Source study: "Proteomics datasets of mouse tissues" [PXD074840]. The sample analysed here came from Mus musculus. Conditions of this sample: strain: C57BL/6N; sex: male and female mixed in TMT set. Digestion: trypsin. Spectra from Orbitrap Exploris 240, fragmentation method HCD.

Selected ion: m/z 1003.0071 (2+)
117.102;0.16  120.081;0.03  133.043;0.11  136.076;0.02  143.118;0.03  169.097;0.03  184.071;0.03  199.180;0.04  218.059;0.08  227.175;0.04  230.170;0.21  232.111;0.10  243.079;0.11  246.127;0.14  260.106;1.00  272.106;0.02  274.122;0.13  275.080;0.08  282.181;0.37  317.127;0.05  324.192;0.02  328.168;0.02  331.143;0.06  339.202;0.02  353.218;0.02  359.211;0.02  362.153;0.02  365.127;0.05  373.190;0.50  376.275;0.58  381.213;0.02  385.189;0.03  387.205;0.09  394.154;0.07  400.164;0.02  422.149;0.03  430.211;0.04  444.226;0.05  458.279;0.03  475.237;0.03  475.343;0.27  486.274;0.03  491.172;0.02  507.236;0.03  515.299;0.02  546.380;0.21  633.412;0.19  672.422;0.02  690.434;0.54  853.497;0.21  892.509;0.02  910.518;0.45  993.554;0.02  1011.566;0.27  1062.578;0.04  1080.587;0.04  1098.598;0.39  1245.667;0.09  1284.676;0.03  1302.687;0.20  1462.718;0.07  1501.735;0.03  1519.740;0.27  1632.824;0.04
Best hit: VC[Carbamidomethyl]LIGC[Carbamidomethyl]GFSTGYGSAVK[TMT6plex], probability 99%
Elemental formula: C85[13C]4H142N21[15N]O26S2
Error: -0.8 ppm
Explained intensity: 85%
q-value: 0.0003
Protein's organism: Mus musculus
Residues the ladder does not order: V1-C2
Matched peaks: immonium F 120.081, immonium C(cam) 133.043, immonium Y 136.076, int. LI-CO 199.180, int. GC[Carbamidomethyl] 218.059, int. LI 227.175, cleaved tag 230.170, a2 232.111, int. C[Carbamidomethyl]L-CO 246.127, b2 260.106, int. C[Carbamidomethyl]L 274.122, int. GC[Carbamidomethyl]G 275.080, int. IGC[Carbamidomethyl] 331.143, int. C[Carbamidomethyl]GF 365.127, b3 373.190, y1 376.275, int. C[Carbamidomethyl]LI 387.205, int. GC[Carbamidomethyl]GF 422.149, int. C[Carbamidomethyl]LIG 444.226, a4 458.279, y2 475.343, b4 486.274, y3 546.380, y4 633.412, y5-H2O 672.422, y5 690.434, y6 853.497, y7-H2O 892.509, y7 910.518, y8-H2O 993.554, y8 1011.566, y9-H2O 1080.587, y9 1098.598, y10 1245.667, y11-H2O 1284.676, y11 1302.687, y12 1462.718, y13-H2O 1501.735, y13 1519.740, y14 1632.824